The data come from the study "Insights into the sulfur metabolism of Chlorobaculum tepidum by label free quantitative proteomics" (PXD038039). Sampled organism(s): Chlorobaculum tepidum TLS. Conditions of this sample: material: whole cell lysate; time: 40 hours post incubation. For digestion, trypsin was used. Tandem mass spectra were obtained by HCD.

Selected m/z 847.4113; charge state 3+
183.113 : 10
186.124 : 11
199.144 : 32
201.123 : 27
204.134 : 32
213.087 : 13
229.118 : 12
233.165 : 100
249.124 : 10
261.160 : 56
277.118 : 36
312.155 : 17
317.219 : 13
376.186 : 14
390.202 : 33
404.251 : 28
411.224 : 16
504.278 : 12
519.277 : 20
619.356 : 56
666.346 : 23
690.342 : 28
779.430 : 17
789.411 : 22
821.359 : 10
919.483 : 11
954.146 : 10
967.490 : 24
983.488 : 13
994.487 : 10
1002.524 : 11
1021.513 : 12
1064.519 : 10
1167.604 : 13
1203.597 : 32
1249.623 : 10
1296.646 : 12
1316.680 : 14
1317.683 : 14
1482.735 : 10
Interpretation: IFEVM(ox)VEGHWETVGMLFDSLGK - high
Modifications: oxidation on M5
Elemental formula: C116H174N26O34S2
Calculated mass: 2539.2127 Da
Error: -0.3 ppm
Share of listed intensity explained: 59%
Organism: Chlorobaculum tepidum
Neutral mass: 2539.212 Da
Order not fixed by the main ion series: I1-F2, V4-H9, T12-V13, G14-M15, G21-K22
Peak assignments: 183.113 (int(TV-H2O)), 186.124 (y2-H2O), 201.123 (int(TV)), 204.134 (y2), 229.118 (int(EV)), 233.165 (a2), 249.124 (int(FE-CO)), 261.160 (b2), 277.118 (int(FE)), 317.219 (y3), 376.186 (int(FEV)), 390.202 (b3), 404.251 (y4), 519.277 (y5), 666.346 (y6), 779.430 (y7), 967.490 (y9), 1167.604 (y11), 1296.646 (y12), 1482.735 (y13)